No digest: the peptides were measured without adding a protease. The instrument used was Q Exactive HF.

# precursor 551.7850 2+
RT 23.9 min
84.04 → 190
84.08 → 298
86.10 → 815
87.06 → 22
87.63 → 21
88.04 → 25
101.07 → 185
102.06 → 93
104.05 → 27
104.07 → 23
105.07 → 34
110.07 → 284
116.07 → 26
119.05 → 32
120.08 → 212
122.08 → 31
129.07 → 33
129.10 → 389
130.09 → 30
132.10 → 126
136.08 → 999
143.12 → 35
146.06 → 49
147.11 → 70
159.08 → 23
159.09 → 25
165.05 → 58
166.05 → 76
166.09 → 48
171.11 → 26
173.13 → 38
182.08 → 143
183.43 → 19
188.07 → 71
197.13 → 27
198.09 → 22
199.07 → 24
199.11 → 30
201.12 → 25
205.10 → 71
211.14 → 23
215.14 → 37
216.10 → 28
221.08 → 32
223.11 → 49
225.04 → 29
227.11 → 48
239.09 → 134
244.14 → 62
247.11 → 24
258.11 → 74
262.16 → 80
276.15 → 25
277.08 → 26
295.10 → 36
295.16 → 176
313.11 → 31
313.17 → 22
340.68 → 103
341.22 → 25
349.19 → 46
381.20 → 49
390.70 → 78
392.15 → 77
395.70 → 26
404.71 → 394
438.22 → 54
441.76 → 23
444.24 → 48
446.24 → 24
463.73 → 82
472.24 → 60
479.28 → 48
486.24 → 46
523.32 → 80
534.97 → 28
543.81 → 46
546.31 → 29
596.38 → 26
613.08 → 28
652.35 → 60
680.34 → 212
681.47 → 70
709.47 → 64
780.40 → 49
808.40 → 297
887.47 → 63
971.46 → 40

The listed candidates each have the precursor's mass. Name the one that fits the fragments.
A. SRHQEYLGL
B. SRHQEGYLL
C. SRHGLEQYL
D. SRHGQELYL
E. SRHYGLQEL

The peptide is SRHGLEQYL (C). The matched b and y ions number 5 for A, 5 for B, 12 for C, 9 for D and 5 for E.

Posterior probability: 99%
Labelled peaks:
- immonium E-18, 84.04
- immonium L/I, 86.10
- immonium Q, 101.07
- immonium E, 102.06
- immonium H, 110.07
- y_1, 132.10
- immonium Y, 136.08
- internal-GL-28, 143.12
- internal-GL, 171.11
- b_2-17, 227.11
- b_2, 244.14
- internal-EQ, 258.11
- b_5^2+, 276.15
- y_2, 295.16
- b_6^2+, 340.68
- b_3, 381.20
- b_7-18^2+, 395.70
- b_7^2+, 404.71
- b_4, 438.22
- b_8^2+, 486.24
- a_6, 652.35
- b_6, 680.34
- a_7, 780.40
- b_7, 808.40
- b_8, 971.46